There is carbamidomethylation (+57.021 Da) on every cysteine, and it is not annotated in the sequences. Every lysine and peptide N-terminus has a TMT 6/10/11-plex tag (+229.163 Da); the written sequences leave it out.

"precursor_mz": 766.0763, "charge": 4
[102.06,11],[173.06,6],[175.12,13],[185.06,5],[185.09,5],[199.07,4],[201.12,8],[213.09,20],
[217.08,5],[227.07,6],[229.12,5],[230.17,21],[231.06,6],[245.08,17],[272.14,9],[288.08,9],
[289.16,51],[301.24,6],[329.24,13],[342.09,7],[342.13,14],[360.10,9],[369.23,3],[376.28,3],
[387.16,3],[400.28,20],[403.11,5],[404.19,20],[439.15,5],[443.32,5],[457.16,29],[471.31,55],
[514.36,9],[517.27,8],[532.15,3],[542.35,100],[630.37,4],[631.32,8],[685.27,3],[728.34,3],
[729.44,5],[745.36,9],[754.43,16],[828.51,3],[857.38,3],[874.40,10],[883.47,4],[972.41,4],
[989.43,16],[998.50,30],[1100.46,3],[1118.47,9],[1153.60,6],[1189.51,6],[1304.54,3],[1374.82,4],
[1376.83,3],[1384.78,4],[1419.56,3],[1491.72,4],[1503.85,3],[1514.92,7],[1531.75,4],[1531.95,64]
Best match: VAAAPDEDLDGDDEDDAEDENNIDNR
Confidence in the match: 0.99
Modified residues: only the fixed ones
Molecular formula: C118[13C]4H186N33[15N]O58
Monoisotopic mass: 3060.2755 Da
Precursor mass error: +0.2 ppm
Matched intensity: 82%
Protein: EKC/KEOPS complex subunit GON7 (GON7, Q9BXV9)
Location: 60-85
Residues whose order the peaks leave open: P5-D6, L9-E14
Peak identities:
immonium E	102.06
internal-DG	173.06
y1	175.12
internal-PD-28	185.09
internal-DL-28	201.12
internal-PD	213.09
internal-DE-28	217.08
internal-DE-18	227.07
internal-DL	229.12
tag ion	230.17
internal-DD	231.06
internal-DE	245.08
y2-17	272.14
internal-DGD	288.08
y2	289.16
a1	301.24
b1	329.24
internal-DED-18	342.09
internal-PDE	342.13
internal-DED	360.10
y3-17	387.16
b2	400.28
internal-DGDD	403.11
y3	404.19
a3	443.32
internal-PDED	457.16
b3	471.31
a4	514.36
y4	517.27
b4	542.35
y5	631.32
internal-PDEDLD	685.27
y6-17	728.34
y6	745.36
b6	754.43
y7-17	857.38
y7	874.40
b7	883.47
y8-17	972.41
y8	989.43
b8	998.50
y9-18	1100.46
y9	1118.47
y10	1189.51
y11	1304.54
y12	1419.56

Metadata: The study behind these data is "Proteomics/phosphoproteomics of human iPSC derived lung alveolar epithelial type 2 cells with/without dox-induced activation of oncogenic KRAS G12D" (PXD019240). The sample under study is from Homo sapiens. Protein cleavage by trypsin. MS/MS acquired on Q Exactive HF-X. Processing: isotope clusters collapsed and converted to charge 1; other peaks left as measured.